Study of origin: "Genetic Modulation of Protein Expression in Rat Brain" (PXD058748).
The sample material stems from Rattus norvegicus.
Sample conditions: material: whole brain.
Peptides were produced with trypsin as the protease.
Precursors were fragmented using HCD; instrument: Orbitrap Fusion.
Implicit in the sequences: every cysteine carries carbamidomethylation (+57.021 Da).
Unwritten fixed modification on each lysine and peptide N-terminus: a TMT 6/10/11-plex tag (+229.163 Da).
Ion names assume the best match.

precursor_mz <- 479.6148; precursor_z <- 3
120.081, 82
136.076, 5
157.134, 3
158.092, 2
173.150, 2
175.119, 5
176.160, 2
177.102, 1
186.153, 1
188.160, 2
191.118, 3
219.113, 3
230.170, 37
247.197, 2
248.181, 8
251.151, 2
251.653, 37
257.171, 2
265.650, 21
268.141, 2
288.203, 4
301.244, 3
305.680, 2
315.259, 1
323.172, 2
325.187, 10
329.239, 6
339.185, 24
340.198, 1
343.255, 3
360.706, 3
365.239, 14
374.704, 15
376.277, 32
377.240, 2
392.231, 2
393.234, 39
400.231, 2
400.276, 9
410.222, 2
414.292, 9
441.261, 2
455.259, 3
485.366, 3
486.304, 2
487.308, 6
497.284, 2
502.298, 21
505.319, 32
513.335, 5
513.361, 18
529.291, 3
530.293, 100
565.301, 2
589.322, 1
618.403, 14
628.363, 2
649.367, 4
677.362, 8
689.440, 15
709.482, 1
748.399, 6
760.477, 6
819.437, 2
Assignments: {"376.277": "y1", "505.319": "y2", "618.403": "y3", "689.440": "y4", "760.477": "y5", "393.234": "b1", "530.293": "b2", "265.650": "b2^2+", "677.362": "b3", "339.185": "b3^2+", "748.399": "b4", "374.704": "b4^2+", "819.437": "b5", "410.222": "b5^2+", "487.308": "y2-18", "365.239": "a1", "502.298": "a2", "649.367": "a3", "191.118": "internal FA-28", "219.113": "internal FA", "120.081": "Imm-F", "136.076": "Imm-Y", "230.170": "intact tag"}
Best candidate: YHFAALEK
Confidence in the match: firm
Alternatives: none
Calculated mass: 1435.8229 Da | Backbone bonds with an ion: 7 of 7 | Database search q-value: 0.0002 | Protein match: CWF19-like protein 1 (Cwf19l1, A6JHE9) | Location: 192-199